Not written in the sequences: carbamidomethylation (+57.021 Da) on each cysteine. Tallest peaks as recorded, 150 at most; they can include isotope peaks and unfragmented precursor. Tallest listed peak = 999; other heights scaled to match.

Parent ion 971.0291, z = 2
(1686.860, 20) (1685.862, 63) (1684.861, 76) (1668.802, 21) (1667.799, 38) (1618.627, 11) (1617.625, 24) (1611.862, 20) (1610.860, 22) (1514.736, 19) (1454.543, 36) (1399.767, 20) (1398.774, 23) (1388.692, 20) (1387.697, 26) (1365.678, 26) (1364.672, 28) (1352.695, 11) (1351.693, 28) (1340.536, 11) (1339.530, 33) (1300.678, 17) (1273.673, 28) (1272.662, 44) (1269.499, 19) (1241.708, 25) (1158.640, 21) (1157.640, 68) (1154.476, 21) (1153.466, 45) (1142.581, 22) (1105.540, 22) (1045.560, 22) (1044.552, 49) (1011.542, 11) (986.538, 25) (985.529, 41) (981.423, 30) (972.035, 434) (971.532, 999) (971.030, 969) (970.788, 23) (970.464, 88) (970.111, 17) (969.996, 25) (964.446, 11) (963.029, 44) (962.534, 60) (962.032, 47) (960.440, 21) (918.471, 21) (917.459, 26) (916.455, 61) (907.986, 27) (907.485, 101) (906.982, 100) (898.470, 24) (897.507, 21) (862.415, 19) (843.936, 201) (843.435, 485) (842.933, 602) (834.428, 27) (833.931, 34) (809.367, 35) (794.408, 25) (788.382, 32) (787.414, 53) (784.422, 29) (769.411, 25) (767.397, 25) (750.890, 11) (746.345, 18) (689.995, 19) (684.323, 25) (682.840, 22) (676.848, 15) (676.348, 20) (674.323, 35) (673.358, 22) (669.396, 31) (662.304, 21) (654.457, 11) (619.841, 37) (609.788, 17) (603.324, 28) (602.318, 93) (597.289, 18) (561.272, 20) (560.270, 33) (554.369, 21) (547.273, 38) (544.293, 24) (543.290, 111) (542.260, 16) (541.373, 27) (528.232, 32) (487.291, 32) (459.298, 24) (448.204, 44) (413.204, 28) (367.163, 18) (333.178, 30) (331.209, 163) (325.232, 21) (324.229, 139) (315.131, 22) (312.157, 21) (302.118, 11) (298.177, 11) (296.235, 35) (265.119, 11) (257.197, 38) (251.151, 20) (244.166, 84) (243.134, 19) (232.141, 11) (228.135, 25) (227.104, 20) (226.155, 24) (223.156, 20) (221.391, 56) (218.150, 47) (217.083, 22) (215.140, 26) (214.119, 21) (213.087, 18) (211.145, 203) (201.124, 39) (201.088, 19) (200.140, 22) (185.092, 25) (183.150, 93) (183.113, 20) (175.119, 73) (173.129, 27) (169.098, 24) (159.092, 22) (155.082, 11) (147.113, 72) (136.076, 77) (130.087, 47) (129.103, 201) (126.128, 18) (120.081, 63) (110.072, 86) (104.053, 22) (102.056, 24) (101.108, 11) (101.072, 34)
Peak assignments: 971.532 precursor++ iso1, 971.030 precursor++, 842.933 y15++, 843.435 y15++ iso1, 972.035 precursor++ iso2, 843.936 y15++ iso2, 331.209 y3+, 543.290 y5+, 907.485 y16++ iso1, 906.982 y16++, 1684.861 y15+, 175.119 y1+, 1157.640 y10+, 1685.862 y15+ iso1, 916.455 y8+, 962.534 precursor-H2O++ iso1, 787.414 y7+, 1044.552 y9+, 962.032 precursor-H2O++, 963.029 precursor-H2O++ iso2, 1272.662 y11+, 201.124 SL internal, 257.197 b2+, 833.931 y15-H2O++, 528.232 PSLDD internal, 669.396 b6+, 784.422 b7+, 413.204 PSLD internal, 1273.673 y11+ iso1, 173.129 SL-CO internal, 834.428 y15-H2O++ iso1, 907.986 y16++ iso2, 1387.697 y12+, 215.140 EL-CO internal, 917.459 y8+ iso1, 769.411 y7-H2O+, 185.092 PS internal, 794.408 y14++, 767.397 b7-NH3+, 102.056 imm. E, 898.470 y16-NH3++, 226.155 KP internal, 544.293 y5+ iso1, 1398.774 b12+, 1610.860 b14+, 104.053 imm. M, 1045.560 y9+ iso1, 1158.640 y10+ iso1, 554.369 b5+, 312.157 PDV internal, 897.507 b8+, 1686.860 y15+ iso2, 1399.767 b12+ iso1, 1388.692 y12+ iso1, 1611.862 b14+ iso1, 183.113 SL-H2O internal, 243.134 EL internal, 213.087 PD internal, 750.890 y13++, 232.141 y2+, 101.108 a1+, 298.177 PSL internal
Shortlist:
* KKPSLDDLKELMPDVGR: very strong, 99%
Modifications: none
Formula: C84H145N23O27S
Protein match: Probable E3 ubiquitin-protein ligase HERC4 (HERC4, Q5GLZ8)
Organism: Homo sapiens
Precursor neutral mass: 1940.044 Da
Order not shown by the fragments: L11-M12, P13-D14

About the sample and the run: The sample analysed here came from Homo sapiens. Recorded for this sample: material: bladder tissue; method: LC-MS/MS, Q Exactive HF. Proteins were subjected to digestion with trypsin. Fragmentation | HCD.